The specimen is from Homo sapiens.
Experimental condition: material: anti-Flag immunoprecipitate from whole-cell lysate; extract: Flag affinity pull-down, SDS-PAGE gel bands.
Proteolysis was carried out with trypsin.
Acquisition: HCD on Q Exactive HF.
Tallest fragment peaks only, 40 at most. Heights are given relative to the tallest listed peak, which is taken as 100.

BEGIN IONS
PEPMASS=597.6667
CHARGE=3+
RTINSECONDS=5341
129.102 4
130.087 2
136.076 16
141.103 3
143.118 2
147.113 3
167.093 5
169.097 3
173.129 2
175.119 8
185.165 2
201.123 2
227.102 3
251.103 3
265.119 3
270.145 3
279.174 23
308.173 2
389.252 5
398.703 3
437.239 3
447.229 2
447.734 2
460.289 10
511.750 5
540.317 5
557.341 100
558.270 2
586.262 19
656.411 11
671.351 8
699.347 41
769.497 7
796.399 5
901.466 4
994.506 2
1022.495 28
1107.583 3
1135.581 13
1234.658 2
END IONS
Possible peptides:
  [Carbamidomethyl]-DYLHLPPEIVPATLR	0.65
Fragment ions: immonium Y 136.076; int PA-CO 141.103; int PA 169.097; y1 175.119; int PE 227.102; int PAT 270.145; y5 2+ 279.174; y3 389.252; b6 2+ 398.703; int LPPE 437.239; b7 2+ 447.229; b7 2+ isotope 447.734; y4 460.289; b8 2+ 511.750; y5-NH3 540.317; y5 557.341; a4 558.270; b4 586.262; y6 656.411; a5 671.351; b5 699.347; y7 769.497; b6 796.399; a8 994.506; b8 1022.495; a9 1107.583; b9 1135.581; b10 1234.658